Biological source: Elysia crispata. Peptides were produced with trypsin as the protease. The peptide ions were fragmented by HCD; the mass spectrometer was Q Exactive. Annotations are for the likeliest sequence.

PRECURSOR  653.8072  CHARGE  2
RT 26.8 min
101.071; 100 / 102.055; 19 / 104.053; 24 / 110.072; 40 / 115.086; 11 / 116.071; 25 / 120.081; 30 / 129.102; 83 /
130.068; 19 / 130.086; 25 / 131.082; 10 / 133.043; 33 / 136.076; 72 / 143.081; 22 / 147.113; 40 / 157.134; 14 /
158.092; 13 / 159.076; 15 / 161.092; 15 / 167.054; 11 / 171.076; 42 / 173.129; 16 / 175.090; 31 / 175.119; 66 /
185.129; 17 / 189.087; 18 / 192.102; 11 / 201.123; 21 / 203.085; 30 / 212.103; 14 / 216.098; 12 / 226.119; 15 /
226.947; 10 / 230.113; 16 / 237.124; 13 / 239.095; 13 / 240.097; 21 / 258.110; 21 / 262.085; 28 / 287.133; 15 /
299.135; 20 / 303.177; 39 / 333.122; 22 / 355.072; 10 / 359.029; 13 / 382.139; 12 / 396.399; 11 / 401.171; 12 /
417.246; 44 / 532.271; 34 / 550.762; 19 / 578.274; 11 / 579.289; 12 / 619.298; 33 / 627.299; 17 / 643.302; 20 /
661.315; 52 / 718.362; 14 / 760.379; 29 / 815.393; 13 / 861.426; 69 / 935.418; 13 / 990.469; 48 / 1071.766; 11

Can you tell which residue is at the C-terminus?
Arginine, i.e. R.

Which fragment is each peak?
101.071 (Q immonium) | 102.055 (E immonium) | 158.092 (y1-NH3) | 161.092 (a2) | 171.076 (b2-H2O) | 175.119 (y1) | 189.087 (b2) | 287.133 (y2-NH3) | 299.135 (b3-H2O) | 417.246 (y3) | 532.271 (y4) | 550.762 (y9-H2O++) | 643.302 (y5-H2O) | 661.315 (y5) | 760.379 (y6) | 861.426 (y7) | 990.469 (y8)

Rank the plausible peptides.
STQETVEDLER (almost certain)

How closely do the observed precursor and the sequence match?
The error is -3.8 ppm relative to the theoretical m/z of 653.8097.